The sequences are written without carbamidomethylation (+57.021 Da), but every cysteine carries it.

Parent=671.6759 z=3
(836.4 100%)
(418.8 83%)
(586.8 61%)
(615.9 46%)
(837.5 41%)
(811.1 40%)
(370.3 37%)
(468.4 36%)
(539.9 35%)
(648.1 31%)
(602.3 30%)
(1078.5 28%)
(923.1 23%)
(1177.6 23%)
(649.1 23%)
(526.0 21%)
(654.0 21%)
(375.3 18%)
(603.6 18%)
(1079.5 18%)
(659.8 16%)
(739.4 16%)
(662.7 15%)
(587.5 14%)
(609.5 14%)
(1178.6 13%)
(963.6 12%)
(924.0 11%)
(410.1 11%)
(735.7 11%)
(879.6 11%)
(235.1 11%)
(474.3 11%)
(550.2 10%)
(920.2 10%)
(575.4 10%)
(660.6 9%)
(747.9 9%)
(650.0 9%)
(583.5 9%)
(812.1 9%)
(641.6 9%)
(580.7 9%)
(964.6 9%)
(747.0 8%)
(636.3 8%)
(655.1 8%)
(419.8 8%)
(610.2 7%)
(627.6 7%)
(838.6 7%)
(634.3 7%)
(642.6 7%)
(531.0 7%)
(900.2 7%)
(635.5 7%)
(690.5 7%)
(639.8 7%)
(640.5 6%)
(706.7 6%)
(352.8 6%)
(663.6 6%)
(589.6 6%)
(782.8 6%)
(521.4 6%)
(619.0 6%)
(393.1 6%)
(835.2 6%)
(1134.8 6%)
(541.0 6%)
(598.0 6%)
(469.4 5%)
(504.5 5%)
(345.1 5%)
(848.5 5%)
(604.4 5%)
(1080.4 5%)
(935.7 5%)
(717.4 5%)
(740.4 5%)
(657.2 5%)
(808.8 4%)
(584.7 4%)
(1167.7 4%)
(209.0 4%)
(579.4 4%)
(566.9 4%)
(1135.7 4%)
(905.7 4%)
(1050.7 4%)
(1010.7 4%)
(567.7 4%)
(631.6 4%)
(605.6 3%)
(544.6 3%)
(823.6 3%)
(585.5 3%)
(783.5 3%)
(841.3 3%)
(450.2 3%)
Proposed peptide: APSHGALTLDDVPHQEAVR (high)
Modified residues: none; Formula: C86H137N27O29; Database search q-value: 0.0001; Protein match: Uncharacterized protein (Tb10.70.7650, Q38CI0); Species: Trypanosoma brucei; Neutral mass: 2012.006 Da
Annotated peaks:
| m/z | ion |
|---|---|
| 345.1 | y3 |
| 370.3 | y6²⁺ |
| 418.8 | y7²⁺ |
| 450.2 | b5 |
| 468.4 | y8²⁺ |
| 474.3 | y4 |
| 521.4 | b6 |
| 526.0 | y9²⁺ |
| 539.9 | b11²⁺ |
| 583.5 | y10²⁺ |
| 586.8 | y16³⁺ |
| 602.3 | y5 |
| 615.9 | y17³⁺ |
| 634.3 | b7 |
| 639.8 | y11²⁺ |
| 648.1 | y18³⁺ |
| 690.5 | y12²⁺ |
| 717.4 | b8-H2O |
| 739.4 | y6 |
| 740.4 | y6 13C |
| 747.0 | y13²⁺ |
| 811.1 | y15²⁺ |
| 836.4 | y7 |
| 837.5 | y7 13C |
| 848.5 | b9 |
| 879.6 | y16²⁺ |
| 920.2 | b18²⁺ |
| 923.1 | y17²⁺ |
| 963.6 | b10 |
| 964.6 | b10 13C |
| 1050.7 | y9 |
| 1078.5 | b11 |
| 1079.5 | b11 13C |
| 1177.6 | b12 |
| 1178.6 | b12 13C |

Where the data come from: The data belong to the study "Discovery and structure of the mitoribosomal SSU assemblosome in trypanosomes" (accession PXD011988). Species: Trypanosoma brucei brucei TREU927. Recorded for this sample: strain: TREU927; material: affinity-purified mitoribosomal small subunit assembly intermediate. Proteolysis: trypsin. The instrument in this experiment was LTQ Orbitrap Elite. MS2 resolution: low (0.5 m/z tolerance).